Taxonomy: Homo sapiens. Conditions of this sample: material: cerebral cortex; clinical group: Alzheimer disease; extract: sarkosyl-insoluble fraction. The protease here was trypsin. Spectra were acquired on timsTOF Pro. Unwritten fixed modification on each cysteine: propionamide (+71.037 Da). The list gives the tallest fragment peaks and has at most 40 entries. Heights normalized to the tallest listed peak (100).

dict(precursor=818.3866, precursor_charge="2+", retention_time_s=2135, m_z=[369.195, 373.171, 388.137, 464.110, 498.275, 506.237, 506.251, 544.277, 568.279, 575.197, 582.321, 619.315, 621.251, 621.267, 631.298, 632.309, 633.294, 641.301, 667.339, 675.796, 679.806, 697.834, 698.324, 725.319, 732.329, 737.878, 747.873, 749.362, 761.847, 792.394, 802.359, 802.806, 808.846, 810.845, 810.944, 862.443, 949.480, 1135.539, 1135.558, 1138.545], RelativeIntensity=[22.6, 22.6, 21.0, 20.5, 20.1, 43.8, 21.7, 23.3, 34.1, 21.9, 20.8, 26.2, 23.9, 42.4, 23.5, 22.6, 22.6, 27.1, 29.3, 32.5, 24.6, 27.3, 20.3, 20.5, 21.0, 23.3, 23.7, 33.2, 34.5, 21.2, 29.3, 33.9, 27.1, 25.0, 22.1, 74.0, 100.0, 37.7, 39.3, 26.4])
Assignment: LEEEGQ(+0.98)SLKDEMAR
Certainty: probable, 95%
Close rivals: none
Modified residues: deamidation on Q6
Theoretical neutral mass: 1634.7458 Da
Explained intensity: 39%
Cleavages seen: 7 of 13
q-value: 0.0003
Taxon: Homo sapiens
Fragment ions:
506.237: y4
621.267: y5
749.362: y6
862.443: y7
949.480: y8
1135.539: y10
568.279: y10^2
761.847: y13^2
732.329: y6-NH3
373.171: int. KDE
388.137: int. EEE